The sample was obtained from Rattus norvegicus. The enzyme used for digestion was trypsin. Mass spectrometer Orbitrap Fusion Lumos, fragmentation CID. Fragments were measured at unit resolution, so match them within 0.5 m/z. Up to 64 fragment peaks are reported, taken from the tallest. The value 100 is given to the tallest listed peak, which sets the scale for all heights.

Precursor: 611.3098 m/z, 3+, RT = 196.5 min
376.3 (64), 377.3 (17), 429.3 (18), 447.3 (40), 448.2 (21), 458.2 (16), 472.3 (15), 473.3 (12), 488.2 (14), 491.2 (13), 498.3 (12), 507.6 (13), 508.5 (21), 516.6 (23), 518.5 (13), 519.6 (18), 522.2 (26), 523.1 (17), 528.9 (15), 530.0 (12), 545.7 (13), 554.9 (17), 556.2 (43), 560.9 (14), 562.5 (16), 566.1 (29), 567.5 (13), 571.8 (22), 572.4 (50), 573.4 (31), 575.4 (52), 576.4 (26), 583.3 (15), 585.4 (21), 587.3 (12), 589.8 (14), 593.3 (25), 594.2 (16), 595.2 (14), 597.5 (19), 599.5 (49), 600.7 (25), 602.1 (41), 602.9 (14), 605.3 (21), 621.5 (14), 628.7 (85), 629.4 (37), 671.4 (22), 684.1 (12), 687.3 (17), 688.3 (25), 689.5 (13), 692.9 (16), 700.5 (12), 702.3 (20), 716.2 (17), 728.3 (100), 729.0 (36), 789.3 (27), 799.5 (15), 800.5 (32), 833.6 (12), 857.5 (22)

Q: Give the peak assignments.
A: 458.2 y4 | 488.2 y8(2+) | 566.1 b8(2+) | 572.4 a3 | 687.3 b4 | 702.3 y6 | 789.3 y7 | 800.5 b5 | 857.5 b6

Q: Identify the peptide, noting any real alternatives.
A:
1. (tmt)-LAWSLGWSEDGPER | high